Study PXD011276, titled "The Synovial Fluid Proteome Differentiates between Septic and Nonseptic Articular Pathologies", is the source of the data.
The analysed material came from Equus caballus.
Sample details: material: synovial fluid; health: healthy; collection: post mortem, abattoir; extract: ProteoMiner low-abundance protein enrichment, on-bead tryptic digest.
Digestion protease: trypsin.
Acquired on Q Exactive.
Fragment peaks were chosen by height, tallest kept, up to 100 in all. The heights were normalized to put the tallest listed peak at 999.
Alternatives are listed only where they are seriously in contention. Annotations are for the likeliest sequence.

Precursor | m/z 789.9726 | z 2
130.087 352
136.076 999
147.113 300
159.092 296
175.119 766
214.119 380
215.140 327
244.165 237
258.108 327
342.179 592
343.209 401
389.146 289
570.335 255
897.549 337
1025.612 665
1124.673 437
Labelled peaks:
y1	175.12
b2	214.12
int TL	215.14
b3	342.18
y3	343.21
y5	570.34
y8	897.55
y9	1025.61
y10	1124.67
Potential peptides:
1) VNQLVQTLIVQPAR	near certain, 99%
Molecular formula: C70H123N21O20 | Monoisotopic mass: 1577.9253 Da | Precursor mass error: +3.4 ppm | Matched intensity: 60% | Bonds covered: 8 of 13 | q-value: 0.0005 | Protein match: Rho GTPase activating protein 4 (ARHGAP4, A0A9L0SFM7) | Neutral mass: 1577.931 Da | Order not shown by the fragments: V1-N2, T7-I9, V10-Q11, P12-A13